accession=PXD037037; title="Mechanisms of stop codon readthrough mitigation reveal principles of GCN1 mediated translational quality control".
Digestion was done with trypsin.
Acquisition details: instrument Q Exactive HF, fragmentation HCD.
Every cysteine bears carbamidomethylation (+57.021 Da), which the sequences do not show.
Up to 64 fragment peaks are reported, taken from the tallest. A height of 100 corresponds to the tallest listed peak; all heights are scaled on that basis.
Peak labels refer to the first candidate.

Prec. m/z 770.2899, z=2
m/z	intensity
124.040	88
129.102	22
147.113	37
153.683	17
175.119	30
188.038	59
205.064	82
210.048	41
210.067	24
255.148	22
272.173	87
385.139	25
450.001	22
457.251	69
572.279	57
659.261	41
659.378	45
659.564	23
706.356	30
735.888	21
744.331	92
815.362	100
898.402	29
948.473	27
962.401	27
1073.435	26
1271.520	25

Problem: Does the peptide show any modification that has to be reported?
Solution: Affirmative: oxidation on M2 and oxidation on M6.

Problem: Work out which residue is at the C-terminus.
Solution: The residue is arginine (R).

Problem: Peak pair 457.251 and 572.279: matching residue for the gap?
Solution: Delta = 115.028; match: aspartate (D) (residue mass 115.027).

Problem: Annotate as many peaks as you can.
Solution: 175.12 [y1]; 205.06 [b2]; 255.15 [y2-NH3]; 272.17 [y2]; 385.14 [b4-CH4SO]; 457.25 [y4]; 572.28 [y5]; 659.26 [y12-H2O²⁺]; 744.33 [y7]; 815.36 [y8]; 898.40 [y9-CH4SO]; 962.40 [y9]; 1073.44 [y10-H2O]; 1271.52 [y12-CH4SO]

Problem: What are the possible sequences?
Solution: GM(+15.99)EDEM(+15.99)AGDDGQPR (99%)

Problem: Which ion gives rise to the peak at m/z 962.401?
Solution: m/z 962.401 represents y9, namely the last 9 residues (MAGDDGQPR), charge 1+.

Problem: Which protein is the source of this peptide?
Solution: DNA replication licensing factor mcm-4 (mcm-4, Q95XQ8, Caenorhabditis elegans), residues 91 to 104.

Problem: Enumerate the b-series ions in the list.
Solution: b2.

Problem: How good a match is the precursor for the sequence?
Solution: Calculated m/z 770.2879 implies an error of +2.5 ppm.